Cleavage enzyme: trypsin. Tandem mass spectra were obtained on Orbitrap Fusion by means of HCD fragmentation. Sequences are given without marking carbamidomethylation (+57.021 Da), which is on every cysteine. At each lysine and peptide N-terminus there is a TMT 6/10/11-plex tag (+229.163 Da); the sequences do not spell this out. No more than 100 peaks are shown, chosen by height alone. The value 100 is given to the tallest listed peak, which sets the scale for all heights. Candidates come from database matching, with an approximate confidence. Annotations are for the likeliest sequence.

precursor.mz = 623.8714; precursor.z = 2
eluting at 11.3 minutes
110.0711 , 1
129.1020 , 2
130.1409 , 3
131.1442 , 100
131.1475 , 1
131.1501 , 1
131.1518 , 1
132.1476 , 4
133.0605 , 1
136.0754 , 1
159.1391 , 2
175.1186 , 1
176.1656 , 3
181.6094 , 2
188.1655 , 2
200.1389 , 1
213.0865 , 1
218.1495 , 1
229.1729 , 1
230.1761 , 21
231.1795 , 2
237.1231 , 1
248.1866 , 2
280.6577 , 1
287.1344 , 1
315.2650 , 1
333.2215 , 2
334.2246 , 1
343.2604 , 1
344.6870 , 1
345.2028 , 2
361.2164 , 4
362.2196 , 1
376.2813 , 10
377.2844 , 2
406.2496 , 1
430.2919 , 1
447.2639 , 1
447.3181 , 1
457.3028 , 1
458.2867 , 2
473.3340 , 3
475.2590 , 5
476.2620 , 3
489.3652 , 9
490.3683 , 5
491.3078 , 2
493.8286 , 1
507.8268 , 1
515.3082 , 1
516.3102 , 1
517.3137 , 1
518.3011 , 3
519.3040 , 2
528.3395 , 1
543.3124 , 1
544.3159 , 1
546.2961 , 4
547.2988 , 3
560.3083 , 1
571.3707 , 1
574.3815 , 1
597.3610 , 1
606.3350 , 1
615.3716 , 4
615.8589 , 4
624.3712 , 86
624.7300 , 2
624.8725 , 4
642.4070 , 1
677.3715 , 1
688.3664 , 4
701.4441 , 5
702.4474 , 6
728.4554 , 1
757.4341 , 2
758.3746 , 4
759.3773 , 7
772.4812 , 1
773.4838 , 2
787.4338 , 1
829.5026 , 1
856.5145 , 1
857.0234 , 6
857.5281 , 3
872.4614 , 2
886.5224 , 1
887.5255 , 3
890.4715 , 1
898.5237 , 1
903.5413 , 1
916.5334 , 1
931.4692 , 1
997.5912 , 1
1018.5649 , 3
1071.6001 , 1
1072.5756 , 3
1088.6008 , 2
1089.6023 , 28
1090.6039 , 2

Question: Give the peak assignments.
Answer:
  376.28 y_1
  489.37 y_2
  701.44 y_4
  772.48 y_5
  886.52 y_6
  361.22 b_1
  475.26 b_2
  546.30 b_3
  758.37 b_5
  333.22 a_1
  447.26 a_2
  518.30 a_3
  130.14 tag reporter
  131.14 tag reporter
  131.15 tag reporter
  131.15 tag reporter
  131.15 tag reporter
  334.22 a_1+i
  362.22 b_1+i
  377.28 y_1+i
  476.26 b_2+i
  490.37 y_2+i
  519.30 a_3+i
  547.30 b_3+i

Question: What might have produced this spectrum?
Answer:
1. MNAPDIK - 0.99

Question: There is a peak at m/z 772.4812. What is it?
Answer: m/z 772.4812 represents y_5, namely the last 5 residues (APDIK), charge 1+.

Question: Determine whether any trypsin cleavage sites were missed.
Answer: None.

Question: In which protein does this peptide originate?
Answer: Probable L,D-transpeptidase YnhG (ynhG, P76193), residues 212 to 218.